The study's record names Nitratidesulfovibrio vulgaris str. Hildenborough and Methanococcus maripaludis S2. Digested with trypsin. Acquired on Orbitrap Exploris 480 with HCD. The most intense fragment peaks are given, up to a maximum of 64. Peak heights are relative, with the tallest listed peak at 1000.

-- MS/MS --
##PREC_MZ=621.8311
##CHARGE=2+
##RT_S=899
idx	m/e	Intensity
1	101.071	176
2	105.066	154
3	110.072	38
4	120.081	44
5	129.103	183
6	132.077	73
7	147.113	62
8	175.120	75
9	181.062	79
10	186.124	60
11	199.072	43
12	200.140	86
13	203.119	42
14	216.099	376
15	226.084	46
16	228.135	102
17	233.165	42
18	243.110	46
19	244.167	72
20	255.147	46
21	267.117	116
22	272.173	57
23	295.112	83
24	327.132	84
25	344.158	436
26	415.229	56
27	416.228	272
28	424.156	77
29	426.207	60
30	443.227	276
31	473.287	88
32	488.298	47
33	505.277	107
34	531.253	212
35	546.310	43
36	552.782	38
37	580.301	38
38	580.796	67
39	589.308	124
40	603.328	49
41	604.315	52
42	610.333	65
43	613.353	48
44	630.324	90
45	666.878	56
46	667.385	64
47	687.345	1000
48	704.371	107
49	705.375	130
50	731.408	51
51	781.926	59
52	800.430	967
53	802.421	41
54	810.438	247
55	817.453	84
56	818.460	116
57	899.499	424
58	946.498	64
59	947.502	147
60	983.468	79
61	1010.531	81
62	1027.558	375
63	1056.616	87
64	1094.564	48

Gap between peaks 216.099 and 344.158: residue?
Difference 128.059, in line with glutamine (Q) (residue mass 128.059).

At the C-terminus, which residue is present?
Arginine (R)

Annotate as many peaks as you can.
  687.345 y7
  800.430 y8
  344.158 b3
  899.499 y9
  216.099 b2
  1027.558 y10
  443.227 b4
  416.228 y4
  531.253 y5
  101.071 imm(Q)
  505.277 y10-H2O^2
  228.135 internal QV
  630.324 y6
  200.140 internal QV-CO
  327.132 b3-NH3
  1010.531 y10-NH3
  175.120 y1
  272.173 y2
  415.229 a4
  255.147 y2-NH3
  199.072 b2-NH3

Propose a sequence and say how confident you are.
SQQVIGVDGSPR
Match confidence: firm, 99%
Further peaks fit a co-eluting peptide: M[Oxidation]FELTDNARK, 2+, precursor 620.81. Ions: y1 147.113, b2 295.112, b3 424.156, y4 488.298, y5 603.328, y6 704.371, y7 817.453, y8 946.498